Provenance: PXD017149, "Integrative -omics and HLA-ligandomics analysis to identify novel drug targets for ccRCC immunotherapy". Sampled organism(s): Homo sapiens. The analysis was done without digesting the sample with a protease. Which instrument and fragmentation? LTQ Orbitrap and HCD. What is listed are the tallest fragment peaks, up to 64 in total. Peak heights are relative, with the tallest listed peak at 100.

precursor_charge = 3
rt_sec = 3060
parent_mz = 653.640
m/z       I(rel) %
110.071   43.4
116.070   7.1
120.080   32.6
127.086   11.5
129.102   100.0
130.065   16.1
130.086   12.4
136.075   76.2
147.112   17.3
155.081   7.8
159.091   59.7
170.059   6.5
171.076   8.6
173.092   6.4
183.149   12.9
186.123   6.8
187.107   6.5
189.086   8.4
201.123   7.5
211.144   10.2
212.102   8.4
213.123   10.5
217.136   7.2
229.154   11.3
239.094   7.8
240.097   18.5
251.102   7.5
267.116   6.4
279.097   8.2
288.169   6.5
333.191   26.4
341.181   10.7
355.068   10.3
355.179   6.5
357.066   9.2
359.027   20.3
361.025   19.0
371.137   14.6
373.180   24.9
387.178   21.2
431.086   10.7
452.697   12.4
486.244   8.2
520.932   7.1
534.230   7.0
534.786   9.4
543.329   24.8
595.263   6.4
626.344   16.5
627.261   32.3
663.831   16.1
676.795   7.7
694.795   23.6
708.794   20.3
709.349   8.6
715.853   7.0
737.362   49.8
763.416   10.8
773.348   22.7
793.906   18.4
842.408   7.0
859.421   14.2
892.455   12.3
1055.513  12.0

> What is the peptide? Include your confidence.
1. M(ox)QGRFHMYEGYPLWK [99%]

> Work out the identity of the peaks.
147.11 y1
333.19 y2
543.33 y4
763.42 y6
892.46 y7
1055.51 y8
842.41 y13++
773.35 b6
387.18 b6++
452.70 b7++
534.23 b8++
627.26 b10++
708.79 b11++
129.10 y1-H2O
130.09 y1-NH3
212.10 b2-CH4SO
709.35 b6-CH4SO
183.15 int. PL-CO
211.14 int. PL
110.07 H immonium
120.08 F immonium
136.08 Y immonium
159.09 W immonium

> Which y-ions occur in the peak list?
y1, y2, y4, y6, y7, y8 and y13.

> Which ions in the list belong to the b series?
b6, b7, b8, b10 and b11.

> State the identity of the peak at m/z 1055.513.
m/z 1055.513 is due to y8, that is, the last 8 residues (YEGYPLWK), charge 1+.

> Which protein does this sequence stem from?
Purine nucleoside phosphorylase (PNP, P00491), residues 81 to 95.